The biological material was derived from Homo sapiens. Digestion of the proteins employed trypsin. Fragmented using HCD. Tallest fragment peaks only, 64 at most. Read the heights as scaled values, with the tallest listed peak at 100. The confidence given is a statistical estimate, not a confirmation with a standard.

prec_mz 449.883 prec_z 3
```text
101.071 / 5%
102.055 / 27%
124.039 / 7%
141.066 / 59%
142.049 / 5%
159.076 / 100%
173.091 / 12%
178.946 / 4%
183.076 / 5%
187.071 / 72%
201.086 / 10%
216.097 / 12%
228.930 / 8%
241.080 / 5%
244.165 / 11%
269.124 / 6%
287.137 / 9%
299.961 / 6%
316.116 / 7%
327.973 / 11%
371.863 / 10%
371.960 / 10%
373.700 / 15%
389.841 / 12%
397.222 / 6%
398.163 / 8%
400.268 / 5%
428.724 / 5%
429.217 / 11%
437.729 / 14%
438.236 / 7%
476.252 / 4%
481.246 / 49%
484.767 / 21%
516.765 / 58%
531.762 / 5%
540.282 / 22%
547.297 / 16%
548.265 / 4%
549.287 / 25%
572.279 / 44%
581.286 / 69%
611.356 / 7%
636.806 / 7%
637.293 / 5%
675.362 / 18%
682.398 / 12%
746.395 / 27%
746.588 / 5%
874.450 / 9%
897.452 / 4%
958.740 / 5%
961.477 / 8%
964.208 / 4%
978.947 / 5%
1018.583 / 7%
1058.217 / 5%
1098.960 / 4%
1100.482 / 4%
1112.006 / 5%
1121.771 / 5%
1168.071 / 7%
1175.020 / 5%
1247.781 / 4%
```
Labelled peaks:
imm. Q	101.071
imm. E	102.055
a2	159.076
int EA-CO	173.091
int EA-H2O	183.076
b2	187.071
int EA	201.086
int SQ	216.097
y2	244.165
b3	316.116
y6++	373.700
y3	400.268
y7-NH3++	429.217
y7++	437.729
y8++	481.246
y9-CH4SO++	484.767
y9++	516.765
y4	547.297
y10-CH4SO++	549.287
y10-H2O++	572.279
y10++	581.286
y5-CH4SO	611.356
y11-H2O++	636.806
y11-NH3++	637.293
y5	675.362
y6-CH4SO	682.398
y6	746.395
y7	874.450
y8	961.477
ID: GEEASQAQM[+15.9949]RPK
Estimated probability: 99%
Also possible: none
Mods: oxidation on M9
Chemical formula: C53H90N18O21S
Bond coverage: 9 of 11
Protein: Dystonin (DST, Q03001)
Location: 5752-5763
Measured neutral mass: 1346.627 Da